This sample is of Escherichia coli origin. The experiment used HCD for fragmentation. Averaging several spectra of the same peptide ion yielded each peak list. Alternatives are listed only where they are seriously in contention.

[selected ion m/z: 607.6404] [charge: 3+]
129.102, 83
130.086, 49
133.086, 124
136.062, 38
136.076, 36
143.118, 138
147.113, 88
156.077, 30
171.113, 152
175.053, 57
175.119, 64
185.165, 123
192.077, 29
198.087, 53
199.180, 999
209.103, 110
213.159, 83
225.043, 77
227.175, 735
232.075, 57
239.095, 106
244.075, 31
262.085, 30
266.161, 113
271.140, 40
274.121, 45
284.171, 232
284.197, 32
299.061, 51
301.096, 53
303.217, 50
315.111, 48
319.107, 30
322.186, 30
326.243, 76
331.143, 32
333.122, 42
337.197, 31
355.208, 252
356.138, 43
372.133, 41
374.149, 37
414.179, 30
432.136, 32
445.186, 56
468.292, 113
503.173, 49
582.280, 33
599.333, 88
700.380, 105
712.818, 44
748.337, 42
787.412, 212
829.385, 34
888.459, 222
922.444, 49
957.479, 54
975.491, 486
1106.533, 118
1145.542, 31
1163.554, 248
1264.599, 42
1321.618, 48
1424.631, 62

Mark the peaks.
147.113: y1
284.171: y2
355.208: y3
468.292: y4
599.333: y5
700.380: y6
787.412: y7
888.459: y8
975.491: y9
1106.533: y10
1163.554: y11
582.280: y11++
1264.599: y12
1321.618: y13
1424.631: y14
712.818: y14++
748.337: y15++
227.175: b2
326.243: b3
129.102: y1-H2O
130.086: y1-NH3
266.161: y2-H2O
337.197: y3-H2O
957.479: y9-H2O
1145.542: y11-H2O
199.180: a2
143.118: int. VA-CO
171.113: int. VA
175.053: int. AC
185.165: int. LV-CO
209.103: int. AH
213.159: int. LV
232.075: int. ACG
244.075: int. CGT-H2O
262.085: int. CGT
274.121: int. VAC
284.197: int. LVA
319.107: int. CGTG
322.186: int. IAH
331.143: int. VACG
333.122: int. ACGT

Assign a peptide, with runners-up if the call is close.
{"ILVACGTGMSTSTMIAHK": "very high, 99%"}

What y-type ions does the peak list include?
y1, y2, y3, y4, y5, y6, y7, y8, y9, y10, y11, y12, y13, y14 and y15.

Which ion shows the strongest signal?
Peak at m/z 199.180, assigned a2: the first 2 residues (IL), charge 1+, minus CO.